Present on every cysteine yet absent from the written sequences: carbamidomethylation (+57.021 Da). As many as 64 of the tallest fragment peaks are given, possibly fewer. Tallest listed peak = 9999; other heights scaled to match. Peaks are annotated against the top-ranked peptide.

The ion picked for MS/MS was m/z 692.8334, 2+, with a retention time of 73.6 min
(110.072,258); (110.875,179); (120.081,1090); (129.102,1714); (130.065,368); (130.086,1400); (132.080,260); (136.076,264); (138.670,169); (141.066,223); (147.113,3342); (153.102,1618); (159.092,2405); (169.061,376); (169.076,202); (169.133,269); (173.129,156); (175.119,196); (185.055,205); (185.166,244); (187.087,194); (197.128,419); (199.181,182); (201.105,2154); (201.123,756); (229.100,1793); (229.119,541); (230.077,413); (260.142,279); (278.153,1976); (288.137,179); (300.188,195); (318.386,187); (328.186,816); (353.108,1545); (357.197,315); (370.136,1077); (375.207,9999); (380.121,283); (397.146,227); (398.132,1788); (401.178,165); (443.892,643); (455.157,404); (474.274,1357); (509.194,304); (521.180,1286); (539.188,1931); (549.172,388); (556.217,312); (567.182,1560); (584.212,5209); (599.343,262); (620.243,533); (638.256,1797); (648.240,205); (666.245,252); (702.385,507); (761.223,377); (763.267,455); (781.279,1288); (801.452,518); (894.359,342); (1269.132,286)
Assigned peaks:
ion	m/z
y1	147.113
y2	278.153
y3	375.207
y4	474.274
y6	702.385
y7	801.452
b2	169.061
b4	398.132
b5	584.212
y1-H2O	129.102
y1-NH3	130.086
y2-H2O	260.142
y3-H2O	357.197
b4-H2O	380.121
b5-NH3	567.182
b6-NH3	666.245
b7-NH3	781.279
b8-NH3	894.359
a2	141.066
a4	370.136
a5	556.217
internal VP-CO	169.133
internal VP	197.128
internal PM-CO	201.105
internal DI-CO	201.123
internal PM	229.100
internal DI	229.119
internal DN	230.077
internal VDI	328.186
immonium W	159.092
Call: [Gln->pyro-Glu]-QGDNWVDIVPMK [99%]
Calculated monoisotopic mass: 1383.6493 Da | Mass error: +2.1 ppm | Matched intensity: 72% | Bond coverage: 8 of 11 | Neutral mass: 1383.652 Da | Residues the ladder does not order: Q1-G2, D3-N4, D7-I8

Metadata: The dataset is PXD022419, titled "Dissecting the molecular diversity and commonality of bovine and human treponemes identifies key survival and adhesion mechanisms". The sample: material: cell pellet. Digestion enzyme: trypsin. Tandem mass spectra were obtained on Q Exactive.